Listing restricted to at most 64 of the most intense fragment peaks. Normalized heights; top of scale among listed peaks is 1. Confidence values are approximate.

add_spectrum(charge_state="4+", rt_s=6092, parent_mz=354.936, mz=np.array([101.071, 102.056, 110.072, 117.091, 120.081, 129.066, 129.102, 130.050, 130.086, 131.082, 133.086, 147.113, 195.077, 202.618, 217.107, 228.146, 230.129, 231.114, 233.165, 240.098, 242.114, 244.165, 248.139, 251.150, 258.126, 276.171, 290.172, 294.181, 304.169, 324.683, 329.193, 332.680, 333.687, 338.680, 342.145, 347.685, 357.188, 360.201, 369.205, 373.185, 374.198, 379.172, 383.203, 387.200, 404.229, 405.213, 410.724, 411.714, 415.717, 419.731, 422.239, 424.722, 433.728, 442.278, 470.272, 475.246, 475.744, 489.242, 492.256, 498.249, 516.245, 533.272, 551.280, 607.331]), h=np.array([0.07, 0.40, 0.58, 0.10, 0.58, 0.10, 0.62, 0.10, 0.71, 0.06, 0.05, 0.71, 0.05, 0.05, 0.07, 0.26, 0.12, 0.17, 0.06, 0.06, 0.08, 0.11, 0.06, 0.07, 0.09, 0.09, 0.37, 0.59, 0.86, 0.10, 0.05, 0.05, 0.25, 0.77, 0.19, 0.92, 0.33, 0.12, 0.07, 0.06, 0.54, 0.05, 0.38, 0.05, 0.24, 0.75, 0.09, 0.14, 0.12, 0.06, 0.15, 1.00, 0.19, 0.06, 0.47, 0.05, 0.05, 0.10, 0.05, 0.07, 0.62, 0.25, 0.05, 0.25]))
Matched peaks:
  424.722 b8-H2O 2+
  347.685 b6 2+
  304.169 b5 2+
  338.680 b6-H2O 2+
  405.213 y3-NH3
  147.113 y1
  130.086 y1-NH3
  129.102 y1-H2O
  294.181 y2
  110.072 immonium H
  120.081 immonium F
  374.198 b7-H2O 2+
  470.272 b4
  102.056 immonium E
  383.203 b7 2+
  357.188 b3
  228.146 b2
  533.272 y4-H2O
  607.331 b5
  404.229 y3-H2O
  433.728 b8 2+
  422.239 y3
  489.242 b9-H2O 2+
  276.171 y2-H2O
  498.249 b9 2+
  251.150 internal-IH
  101.071 immonium Q
  442.278 a4
  551.280 y4
  329.193 a3
Ranking: {"RAEIHSATEQFK": "99%"}
Elemental formula: C61H97N19O20 | Monoisotopic mass: 1415.7157 Da | Matched intensity: 76% | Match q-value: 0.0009 | Protein's organism: Helicobacter pylori | Measured neutral mass: 1415.715 Da | Order taken from the database: R1-A2

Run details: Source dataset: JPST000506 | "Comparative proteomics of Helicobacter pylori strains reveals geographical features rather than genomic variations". Conditions of this sample: organism: Helicobacter pylori. Peptides were produced with trypsin as the protease.